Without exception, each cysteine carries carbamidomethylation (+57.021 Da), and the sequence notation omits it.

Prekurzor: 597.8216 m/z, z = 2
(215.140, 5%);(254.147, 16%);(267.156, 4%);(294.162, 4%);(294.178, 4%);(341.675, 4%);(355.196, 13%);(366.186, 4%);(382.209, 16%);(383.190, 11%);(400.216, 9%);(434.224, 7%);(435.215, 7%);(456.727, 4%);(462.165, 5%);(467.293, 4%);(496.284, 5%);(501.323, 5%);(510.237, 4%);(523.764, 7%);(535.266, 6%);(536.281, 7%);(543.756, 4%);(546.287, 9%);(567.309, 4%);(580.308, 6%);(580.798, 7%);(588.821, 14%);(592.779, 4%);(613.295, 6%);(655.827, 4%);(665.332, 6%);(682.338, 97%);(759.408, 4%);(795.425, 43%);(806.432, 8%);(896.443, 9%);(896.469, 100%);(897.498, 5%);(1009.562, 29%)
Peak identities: y8 (896.469), y6 (682.338), y7 (795.425), y9 (1009.562), b4-H2O (382.209), prec-H2O 2+ (588.821), b4-NH3 (383.190), b4 (400.216), y4 (434.224), y5 (535.266), internal IT (215.140), b5-NH3 (496.284), y6 2+ (341.675)
Sequences that fit: {"ANITLFTTEGK": "99%"}
Formula: C53H87N13O18
Monoisotopic mass: 1193.6292 Da
Mass error: -0.5 ppm
Backbone bonds with an ion: 6 of 10
Protein's organism: Flavobacterium johnsoniae

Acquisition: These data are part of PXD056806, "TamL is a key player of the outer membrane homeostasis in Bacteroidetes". Biological source: Flavobacterium johnsoniae. Sample details: medium: CYE medium. Digestion of the proteins employed trypsin. The peptides were measured on timsTOF Pro.